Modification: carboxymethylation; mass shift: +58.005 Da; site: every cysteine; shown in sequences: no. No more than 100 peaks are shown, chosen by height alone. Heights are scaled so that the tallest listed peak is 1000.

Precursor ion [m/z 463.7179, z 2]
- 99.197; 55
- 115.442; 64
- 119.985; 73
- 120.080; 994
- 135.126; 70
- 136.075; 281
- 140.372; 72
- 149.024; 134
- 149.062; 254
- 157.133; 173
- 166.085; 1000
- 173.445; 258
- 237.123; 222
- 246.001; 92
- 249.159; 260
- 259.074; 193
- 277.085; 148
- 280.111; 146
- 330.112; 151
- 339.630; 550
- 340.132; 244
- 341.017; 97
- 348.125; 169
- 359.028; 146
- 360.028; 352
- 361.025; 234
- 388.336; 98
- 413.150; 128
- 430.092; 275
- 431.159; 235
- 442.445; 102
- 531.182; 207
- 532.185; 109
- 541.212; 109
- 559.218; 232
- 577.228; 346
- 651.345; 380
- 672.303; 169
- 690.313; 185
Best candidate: EM(+15.99)ATQLAF [0.99]
Mods: oxidation on M2; Molecular formula: C40H63N9O14S; Calculated monoisotopic mass: 925.4215 Da; Mass error: -0.3 ppm; Explained intensity: 45%; Bonds covered: 5 of 7; From protein: Collagen alpha-2(I) chain (COL1A2, P08123); Precursor neutral mass: 925.421 Da; Residues the ladder does not order: E1-M2, T4-Q5
Peaks accounted for:
m/z 166.085: y1
m/z 120.080: F immonium
m/z 577.228: b5
m/z 431.159: b4-18
m/z 559.218: b5-18
m/z 237.123: y2
m/z 259.074: b2-18
m/z 690.313: b6
m/z 672.303: b6-18
m/z 348.125: b3
m/z 330.112: b3-18
m/z 277.085: b2

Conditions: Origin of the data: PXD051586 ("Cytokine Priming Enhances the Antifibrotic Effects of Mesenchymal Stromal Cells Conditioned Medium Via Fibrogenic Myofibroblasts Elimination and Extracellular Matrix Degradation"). Organism(s): Homo sapiens. The digest was prepared with trypsin. Spectra were acquired on Orbitrap Fusion.